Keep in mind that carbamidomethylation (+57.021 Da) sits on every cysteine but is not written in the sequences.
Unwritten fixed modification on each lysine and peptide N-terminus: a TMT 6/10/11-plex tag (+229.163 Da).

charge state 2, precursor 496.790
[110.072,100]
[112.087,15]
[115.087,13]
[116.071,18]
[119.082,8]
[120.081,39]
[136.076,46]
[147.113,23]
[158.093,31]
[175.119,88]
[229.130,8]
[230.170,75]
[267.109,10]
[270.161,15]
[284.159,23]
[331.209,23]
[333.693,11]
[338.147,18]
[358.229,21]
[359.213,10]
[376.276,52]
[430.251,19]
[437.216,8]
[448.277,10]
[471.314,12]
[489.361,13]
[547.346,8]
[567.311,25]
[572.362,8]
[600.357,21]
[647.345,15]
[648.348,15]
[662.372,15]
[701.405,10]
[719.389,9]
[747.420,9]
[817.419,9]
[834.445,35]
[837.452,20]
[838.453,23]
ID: AFVDGVR, probability 0.95
Molecular formula: C42[13C]4H74N11[15N]O12 | Explained intensity: 34% | Bond coverage: 5 of 6 | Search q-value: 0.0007 | Residues the ladder does not order: A1-F2
Interpreted peaks: 112.087 = immonium R-NH3, 120.081 = immonium F, 158.093 = y1-NH3, 175.119 = y1, 230.170 = whole tag, 331.209 = y3, 448.277 = b2, 547.346 = b3, 662.372 = b4, 719.389 = b5

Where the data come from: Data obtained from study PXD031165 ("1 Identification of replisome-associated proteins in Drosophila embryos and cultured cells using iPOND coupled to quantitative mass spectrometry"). The sample is from Drosophila melanogaster. The sample: extract: iPOND streptavidin pull-down of EdU-labelled nascent chromatin; multiplexed conditions: EdU pulse and thymidine chase replicates. The digestion used trypsin. Ion dissociation was performed by HCD.